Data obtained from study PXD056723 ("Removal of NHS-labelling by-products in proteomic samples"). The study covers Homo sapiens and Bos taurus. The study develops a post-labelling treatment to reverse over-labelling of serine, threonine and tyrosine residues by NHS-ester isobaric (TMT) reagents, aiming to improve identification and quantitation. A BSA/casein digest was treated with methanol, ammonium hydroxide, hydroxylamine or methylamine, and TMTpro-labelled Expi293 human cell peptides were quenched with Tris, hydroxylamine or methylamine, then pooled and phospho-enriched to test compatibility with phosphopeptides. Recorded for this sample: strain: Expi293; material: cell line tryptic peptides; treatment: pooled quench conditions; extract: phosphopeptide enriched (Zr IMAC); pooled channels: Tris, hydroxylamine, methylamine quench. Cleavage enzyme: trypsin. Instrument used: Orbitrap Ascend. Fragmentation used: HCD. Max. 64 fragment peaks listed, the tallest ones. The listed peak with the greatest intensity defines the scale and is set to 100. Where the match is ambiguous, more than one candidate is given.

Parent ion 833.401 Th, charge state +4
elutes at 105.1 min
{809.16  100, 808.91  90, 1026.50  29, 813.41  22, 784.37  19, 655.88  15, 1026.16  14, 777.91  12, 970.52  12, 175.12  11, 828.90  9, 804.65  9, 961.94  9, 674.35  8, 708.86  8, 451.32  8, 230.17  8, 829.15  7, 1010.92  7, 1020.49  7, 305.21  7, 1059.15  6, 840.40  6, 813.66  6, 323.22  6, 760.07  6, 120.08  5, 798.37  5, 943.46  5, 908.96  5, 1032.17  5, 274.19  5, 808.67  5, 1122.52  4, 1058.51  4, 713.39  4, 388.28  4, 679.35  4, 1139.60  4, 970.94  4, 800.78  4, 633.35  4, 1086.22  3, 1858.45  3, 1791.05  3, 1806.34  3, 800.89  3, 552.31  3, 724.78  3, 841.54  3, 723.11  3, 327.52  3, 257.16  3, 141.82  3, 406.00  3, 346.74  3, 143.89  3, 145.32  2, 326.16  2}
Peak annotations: 175.12 -> y1, 970.52 -> y9, 655.88 -> y12++, 713.39 -> y13++, 777.91 -> y14++, 908.96 -> y16++, 633.35 -> b3, 674.35 -> b9++, 1010.92 -> b14++, 943.46 -> b22+++, 708.86 -> b10-H3PO4++, 961.94 -> b14-H3PO4++, 808.91 -> precursor-H3PO4++++, 828.90 -> precursor-H2O++++, 829.15 -> precursor-NH3++++, 120.08 -> imm F, 305.21 -> intact tag, 809.16 -> precursor-H3PO4++++ 13C
Candidate peptides:
#1 [+304.2071]-EAQVNVRMDS[+79.9663]FDEDLARPSGLLAQER (0.90)
Molecular formula: C131[13C]7H226N39[15N]2O50PS
Calculated monoisotopic mass: 3329.6036 Da
Matched intensity: 57%
Stretches of unproven order: E1-Q3, V4-D9, F11-D12, L15-R17, P18-L22, A23-E25